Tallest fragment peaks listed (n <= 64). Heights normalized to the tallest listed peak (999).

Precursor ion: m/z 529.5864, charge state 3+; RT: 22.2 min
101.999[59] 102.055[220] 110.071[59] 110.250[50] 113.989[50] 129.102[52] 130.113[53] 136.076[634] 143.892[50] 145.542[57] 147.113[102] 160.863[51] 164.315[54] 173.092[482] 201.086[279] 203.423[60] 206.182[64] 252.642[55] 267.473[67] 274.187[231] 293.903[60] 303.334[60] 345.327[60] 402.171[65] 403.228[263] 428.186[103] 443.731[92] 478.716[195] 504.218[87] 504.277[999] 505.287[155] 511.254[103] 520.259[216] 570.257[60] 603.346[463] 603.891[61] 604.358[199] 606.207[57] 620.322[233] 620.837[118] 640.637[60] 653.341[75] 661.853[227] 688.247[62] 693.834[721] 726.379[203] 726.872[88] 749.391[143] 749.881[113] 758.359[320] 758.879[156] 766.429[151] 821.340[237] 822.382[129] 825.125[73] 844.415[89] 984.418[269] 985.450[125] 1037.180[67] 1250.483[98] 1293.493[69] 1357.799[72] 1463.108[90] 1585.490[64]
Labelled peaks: y2 (274.187), y3 (403.228), y4 (504.277), y4++ (252.642), y5 (603.346), y10++ (620.322), y11++ (693.834), y12++ (758.359), b2 (201.086), b7 (821.340), b8 (984.418), y6-NH3 (749.391), b7-H2O++ (402.171), a2 (173.092), immonium E (102.055), immonium Y (136.076)
Peptide: AEM[Oxidation]ERSTYVTEVR
Confidence: 99%
Theoretical neutral mass: 1585.7406 Da; Precursor error: -2.0 ppm; Intensity explained: 56%; Cleavages seen: 8 of 12; Protein: Kinectin (KTN1, Q86UP2); Residues: 1216-1228; Measured neutral mass: 1585.737 Da

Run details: Taxon: Homo sapiens. Peptides were produced with trypsin as the protease. The data were collected using HCD fragmentation.